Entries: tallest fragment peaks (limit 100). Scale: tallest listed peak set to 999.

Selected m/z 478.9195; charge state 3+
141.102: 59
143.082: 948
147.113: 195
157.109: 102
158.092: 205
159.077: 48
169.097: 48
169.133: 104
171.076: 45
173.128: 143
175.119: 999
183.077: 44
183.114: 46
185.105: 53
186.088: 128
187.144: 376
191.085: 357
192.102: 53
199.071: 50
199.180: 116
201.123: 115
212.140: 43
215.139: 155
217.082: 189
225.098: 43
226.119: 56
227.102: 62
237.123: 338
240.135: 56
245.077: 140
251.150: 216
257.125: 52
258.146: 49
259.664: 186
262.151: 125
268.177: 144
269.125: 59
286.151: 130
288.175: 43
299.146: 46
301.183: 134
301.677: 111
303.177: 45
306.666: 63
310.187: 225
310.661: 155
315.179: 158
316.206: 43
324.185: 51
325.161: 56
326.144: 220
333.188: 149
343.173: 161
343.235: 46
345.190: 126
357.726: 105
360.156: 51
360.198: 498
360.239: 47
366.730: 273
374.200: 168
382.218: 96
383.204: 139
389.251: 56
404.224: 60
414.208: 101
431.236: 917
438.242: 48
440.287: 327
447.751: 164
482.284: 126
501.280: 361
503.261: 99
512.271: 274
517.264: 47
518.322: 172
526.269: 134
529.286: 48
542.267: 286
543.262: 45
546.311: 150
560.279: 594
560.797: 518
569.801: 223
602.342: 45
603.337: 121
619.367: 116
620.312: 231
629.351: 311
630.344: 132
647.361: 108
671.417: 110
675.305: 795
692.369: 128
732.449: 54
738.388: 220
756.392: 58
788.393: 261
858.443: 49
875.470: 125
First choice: KRNFTLDEAGQR (prob. 99%)
Modifications: none
Formula: C60H99N21O20
Calculated mass: 1433.7375 Da
Bond coverage: 8 of 11
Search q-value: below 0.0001
From protein: Plasma membrane ascorbate-dependent reductase CYBRD1 (CYBRD1, A0A9L0RGX1)
Observed mass: 1433.737 Da
Fragment matches: 157.109: y1-H2O | 158.092: y1-NH3 | 175.119: y1 | 257.125: int. AGQ | 268.177: b2-NH3 | 286.151: y2-NH3 | 303.177: y2 | 315.179: b5-H2O++ | 324.185: b5++ | 343.173: y3-NH3 | 360.198: y3 | 382.218: b3-NH3 | 414.208: y4-NH3 | 431.236: y4 | 438.242: b7++ | 518.322: a4 | 529.286: b4-NH3 | 542.267: y5-H2O | 546.311: b4 | 560.279: y5 | 619.367: a5 | 629.351: b5-H2O | 647.361: b5 | 675.305: y6 | 788.393: y7 | 858.443: b7-NH3 | 875.470: b7

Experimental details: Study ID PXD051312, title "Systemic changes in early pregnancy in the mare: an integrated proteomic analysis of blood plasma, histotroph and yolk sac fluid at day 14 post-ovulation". The analysed material came from Equus caballus. Plasma lysed in Na2CO3 with inhibitors, sonicated, urea/thiourea denatured, reduced (DTT), alkylated (iodoacetamide), Lys-C/trypsin digested, lipids precipitated with formic acid, desalted; processed in batches of 12; LC-MS/MS on Orbitrap (Exactive Plus / Exploris 480). For digestion, trypsin was used. The data were collected using HCD fragmentation.